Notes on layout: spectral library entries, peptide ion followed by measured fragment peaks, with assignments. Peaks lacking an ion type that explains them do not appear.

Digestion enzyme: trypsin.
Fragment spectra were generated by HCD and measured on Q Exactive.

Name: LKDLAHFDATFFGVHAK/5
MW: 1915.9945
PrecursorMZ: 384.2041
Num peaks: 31
110.072 14 H immonium
120.081 100 F immonium
129.102 26 y1-H2O
130.087 3 y1-NH3
147.112 4 y1
177.102 1 internal-FG-CO
181.109 2 internal-AH-CO
201.125 2 y2-NH3
205.097 1 internal-FG
209.103 8 internal-AH
218.150 3 y2
235.108 1 internal-FD-CO
242.187 2 b2
256.154 3 y5++
263.104 3 internal-FD
294.155 7 internal-GVH
322.190 1 internal-LAH
329.687 7 y6++
337.198 2 y3-H2O
355.209 8 y3
357.213 3 b3
365.194 4 internal-GVHA
400.164 2 internal-HFD
437.216 2 internal-DLAH
441.225 2 internal-FGVH
454.277 3 y4
470.749 8 b8++
506.269 3 b9++
511.300 19 y5
658.368 9 y6
678.392 1 b6
ID confidence: 90%

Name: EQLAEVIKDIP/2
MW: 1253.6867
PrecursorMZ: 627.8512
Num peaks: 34
102.055 10 a1
116.071 100 y1
157.133 3 internal-LA-CO
185.129 5 internal-LA
201.087 7 internal-AE
201.124 5 internal-EV-CO
229.118 5 internal-EV
230.114 2 a2
240.098 38 b2-H2O
241.079 6 b2-NH3
242.187 5 internal-IK
258.108 28 b2
300.155 11 internal-AEV
314.171 10 internal-LAE
353.182 31 b3-H2O
357.214 18 internal-IKD
371.191 6 b3
413.241 11 internal-LAEV
424.218 15 b4-H2O
442.234 3 b4
456.282 10 internal-VIKD
470.297 6 internal-EVIK
472.277 8 y4
505.266 3 b9-NH3++
553.261 16 b5-H2O
571.271 7 b5
652.323 7 b6-H2O
653.319 3 b6-NH3
765.412 2 b7-H2O
783.426 4 b7
1008.537 30 b9-H2O
1026.546 37 b9
1122.623 2 b10-NH3
1139.637 9 b10
ID confidence: 99%

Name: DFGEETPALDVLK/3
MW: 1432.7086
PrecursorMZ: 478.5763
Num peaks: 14
102.055 21 E immonium
120.081 44 F immonium
147.113 34 y1
235.108 100 a2
260.197 19 y2
263.104 21 b2
320.126 15 b3
328.190 24 internal-LDV
378.237 49 y7++
397.206 16 internal-PALD
496.277 21 internal-PALDV
587.379 35 y5
658.416 30 y6
755.472 64 y7
ID confidence: 99%

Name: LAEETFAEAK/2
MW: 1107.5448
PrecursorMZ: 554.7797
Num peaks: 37
102.055 10 E immonium
120.081 24 F immonium
129.102 12 y1-H2O
130.086 5 y1-NH3
147.113 14 y1
157.134 100 a2
173.093 13 internal-AE-CO
185.129 76 b2
191.117 2 internal-FA-CO
200.139 3 y2-H2O
201.087 24 internal-AE
213.087 5 internal-ET-H2O
218.150 32 y2
219.114 4 internal-FA
221.129 5 internal-TF-CO
231.096 8 internal-ET
241.083 7 internal-EE-H2O
249.124 5 internal-TF
259.092 9 internal-EE
272.125 2 internal-AEA
314.172 9 b3
320.161 6 internal-TFA
329.181 13 y3-H2O
330.128 6 internal-AEE
333.678 4 y6++
347.193 18 y3
348.154 8 internal-FAE
418.230 40 y4
449.201 10 internal-ETFA
565.299 30 y5
666.345 43 y6
777.374 11 y7-H2O
795.392 40 y7
906.419 19 y8-H2O
924.431 83 y8
977.460 5 y9-H2O
995.468 55 y9
ID confidence: 99%

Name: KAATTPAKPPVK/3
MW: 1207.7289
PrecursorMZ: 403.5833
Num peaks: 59
101.108 3 a1
115.087 4 internal-AA-CO
129.102 100 y1-H2O
130.086 29 y1-NH3
141.103 5 internal-PA-CO
143.081 5 internal-AA
145.096 2 internal-AT-CO
147.113 25 y1
155.081 2 internal-AT-H2O
167.118 5 internal-PP-CO
169.097 5 internal-PA
169.134 4 internal-PV-CO
173.092 3 internal-AT
182.128 2 b2-H2O
183.113 6 b2-NH3
185.092 6 internal-TT-H2O
195.112 3 internal-PP
197.128 5 internal-PV
199.109 3 internal-TP
200.140 6 b2
203.102 2 internal-TT
220.647 7 y4++
226.119 4 internal-AAT-H2O
226.155 3 internal-KP
244.129 5 internal-AAT
246.181 3 y2
254.150 5 b3-NH3
271.176 4 b3
294.181 9 internal-PPV
297.191 10 internal-PAK
323.209 2 internal-KPP
343.234 15 y3
354.214 12 b4-H2O
368.740 28 y7++
372.226 6 b4
394.248 2 internal-PAKP
397.910 3 p-NH3+++
410.256 2 y8-H2O++
419.261 4 y8++
422.278 10 y4-H2O
425.247 4 b9-NH3++
433.761 6 b9++
440.287 81 y4
455.262 7 b5-H2O
456.249 5 b5-NH3
473.272 14 b5
482.286 2 b10++
522.815 3 b11-H2O++
523.311 2 b11-NH3++
531.816 2 b11++
540.824 3 y11++
568.382 11 y5
590.370 8 internal-PAKPPV
623.357 2 b7-H2O
639.418 14 y6
641.358 6 b7
736.472 37 y7
769.453 3 b8
837.516 4 y8
ID confidence: 99%

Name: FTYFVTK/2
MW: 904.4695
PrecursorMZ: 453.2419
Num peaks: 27
120.081 100 F immonium
129.102 11 y1-H2O
130.086 4 y1-NH3
136.076 12 Y immonium
147.113 11 y1
173.129 2 internal-VT-CO
201.123 4 internal-VT
219.149 4 internal-FV-CO
221.128 22 a2
230.151 5 y2-H2O
231.113 3 b2-H2O
237.124 5 internal-TY-CO
247.110 2 internal-TY-H2O
247.145 3 internal-FV
248.161 25 y2
249.123 5 b2
265.120 8 internal-TY
283.144 7 internal-YF-CO
311.139 12 internal-YF
347.230 10 y3
394.175 3 b3-H2O
410.207 3 internal-YFV
412.186 8 b3
494.300 10 y4
511.258 3 internal-TYFV
657.361 18 y5
758.409 16 y6
ID confidence: 99%